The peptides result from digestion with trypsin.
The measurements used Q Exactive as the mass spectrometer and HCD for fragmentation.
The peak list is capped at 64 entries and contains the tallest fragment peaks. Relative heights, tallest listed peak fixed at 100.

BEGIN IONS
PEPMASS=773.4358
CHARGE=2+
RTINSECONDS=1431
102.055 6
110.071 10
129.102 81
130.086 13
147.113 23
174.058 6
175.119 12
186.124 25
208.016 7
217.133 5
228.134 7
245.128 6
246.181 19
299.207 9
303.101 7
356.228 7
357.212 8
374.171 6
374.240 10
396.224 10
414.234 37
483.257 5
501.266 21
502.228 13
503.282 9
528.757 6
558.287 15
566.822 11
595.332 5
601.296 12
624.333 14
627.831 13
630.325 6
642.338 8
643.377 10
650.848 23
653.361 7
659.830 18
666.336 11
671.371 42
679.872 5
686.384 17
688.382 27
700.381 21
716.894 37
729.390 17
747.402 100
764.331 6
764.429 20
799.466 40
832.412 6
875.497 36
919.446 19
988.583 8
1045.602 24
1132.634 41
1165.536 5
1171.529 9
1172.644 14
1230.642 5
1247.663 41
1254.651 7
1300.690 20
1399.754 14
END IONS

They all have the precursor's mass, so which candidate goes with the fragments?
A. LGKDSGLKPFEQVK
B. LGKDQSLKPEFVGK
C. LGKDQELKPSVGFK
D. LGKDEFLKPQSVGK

A - LGKDSGLKPFEQVK.

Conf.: 99%
Fragment ions: 747.40 -> y6, 129.10 -> y1-H2O, 671.37 -> b7, 1247.66 -> y11, 1132.63 -> y10, 799.47 -> b8, 716.89 -> y13 2+, 414.23 -> b4, 875.50 -> y7, 688.38 -> y12 2+, 186.12 -> internal GK, 1045.60 -> y9, 650.85 -> b12 2+, 147.11 -> y1, 501.27 -> b5, 700.38 -> b13 2+, 764.43 -> precursor-H2O 2+, 1300.69 -> b12, 246.18 -> y2, 729.39 -> y6-H2O, 558.29 -> b6, 1399.75 -> b13, 624.33 -> y11 2+, 130.09 -> y1-NH3, 502.23 -> internal PFEQ, 601.30 -> internal PFEQV, 566.82 -> y10 2+, 374.24 -> y3, 643.38 -> a7, 396.22 -> b4-H2O, 503.28 -> y4, 299.21 -> b3, 642.34 -> b12-NH3 2+, 988.58 -> y8, 357.21 -> y3-NH3, 356.23 -> y3-H2O, 653.36 -> b7-H2O, 228.13 -> internal QV, 102.06 -> E immonium, 374.17 -> internal PFE, 245.13 -> internal PF, 217.13 -> internal PF-CO, 679.87 -> y12-NH3 2+, 1230.64 -> y11-NH3, 483.26 -> b5-H2O